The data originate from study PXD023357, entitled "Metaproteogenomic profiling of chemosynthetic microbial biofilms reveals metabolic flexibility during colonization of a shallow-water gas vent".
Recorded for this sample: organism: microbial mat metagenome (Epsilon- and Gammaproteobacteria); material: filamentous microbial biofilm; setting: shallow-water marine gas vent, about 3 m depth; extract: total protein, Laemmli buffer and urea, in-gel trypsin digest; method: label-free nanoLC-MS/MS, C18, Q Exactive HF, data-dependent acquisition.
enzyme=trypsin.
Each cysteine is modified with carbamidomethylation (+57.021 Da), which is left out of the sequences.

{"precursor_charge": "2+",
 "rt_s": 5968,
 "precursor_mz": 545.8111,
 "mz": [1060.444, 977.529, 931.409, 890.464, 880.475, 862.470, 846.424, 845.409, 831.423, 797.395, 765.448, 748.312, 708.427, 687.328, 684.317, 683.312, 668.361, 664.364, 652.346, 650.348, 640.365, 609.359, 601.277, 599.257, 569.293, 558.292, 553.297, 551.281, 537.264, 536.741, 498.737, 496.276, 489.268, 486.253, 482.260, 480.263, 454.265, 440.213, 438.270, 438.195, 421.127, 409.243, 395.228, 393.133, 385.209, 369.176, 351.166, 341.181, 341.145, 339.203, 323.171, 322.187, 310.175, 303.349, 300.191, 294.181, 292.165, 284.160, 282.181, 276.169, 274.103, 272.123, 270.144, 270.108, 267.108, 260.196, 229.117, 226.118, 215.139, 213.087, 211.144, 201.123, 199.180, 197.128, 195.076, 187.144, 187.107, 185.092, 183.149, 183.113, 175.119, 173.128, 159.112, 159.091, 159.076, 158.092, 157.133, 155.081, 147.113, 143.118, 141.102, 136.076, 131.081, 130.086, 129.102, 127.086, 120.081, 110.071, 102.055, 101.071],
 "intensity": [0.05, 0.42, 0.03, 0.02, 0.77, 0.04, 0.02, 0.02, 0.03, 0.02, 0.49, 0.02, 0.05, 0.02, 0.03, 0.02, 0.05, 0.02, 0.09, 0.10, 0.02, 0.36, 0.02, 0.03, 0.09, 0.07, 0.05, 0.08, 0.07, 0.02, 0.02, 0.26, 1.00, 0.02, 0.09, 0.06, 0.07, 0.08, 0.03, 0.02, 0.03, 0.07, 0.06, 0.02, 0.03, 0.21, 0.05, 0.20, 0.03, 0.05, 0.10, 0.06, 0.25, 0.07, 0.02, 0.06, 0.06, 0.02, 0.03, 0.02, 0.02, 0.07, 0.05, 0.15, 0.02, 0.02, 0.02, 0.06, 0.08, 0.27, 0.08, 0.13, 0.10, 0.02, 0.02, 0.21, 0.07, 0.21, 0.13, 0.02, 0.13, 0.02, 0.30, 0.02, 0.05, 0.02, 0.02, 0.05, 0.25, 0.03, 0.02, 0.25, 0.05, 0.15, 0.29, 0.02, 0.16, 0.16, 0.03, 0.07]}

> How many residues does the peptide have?
10 residues long.

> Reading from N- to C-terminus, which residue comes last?
Lysine, symbol K.

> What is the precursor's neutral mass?
With 1.00728 as the proton mass, (m/z − 1.00728) × 2 = 1089.608 Da.

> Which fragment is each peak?
y(1) (147.11) | y(2) (310.18) | y(3) (409.24) | y(4) (496.28) | y(5) (609.36) | y(6) (708.43) | y(7) (765.45) | y(8) (880.48) | y(9) (977.53) | y(9)(2+) (489.27) | b(2) (211.14) | b(5) (482.26) | y(1)-18 (129.10) | y(1)-17 (130.09) | y(2)-18 (292.17) | y(8)-18 (862.47) | y(9)-18(2+) (480.26) | b(7)-18 (664.36) | a(2) (183.15) | a(5) (454.27) | int SV-28 (159.11) | int IS-28 (173.13) | int IS-18 (183.11) | int PD-28 (185.09) | int SV (187.11) | int IS (201.12) | int PD (213.09) | int PDG (270.11) | int DGV (272.12) | int VIS-18 (282.18) | int VIS (300.19) | int PDGV (369.18) | int DGVI (385.21) | int PDGVIS (569.29) | imm(Y) (136.08)

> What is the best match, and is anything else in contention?
IPDGVISVYK [0.99]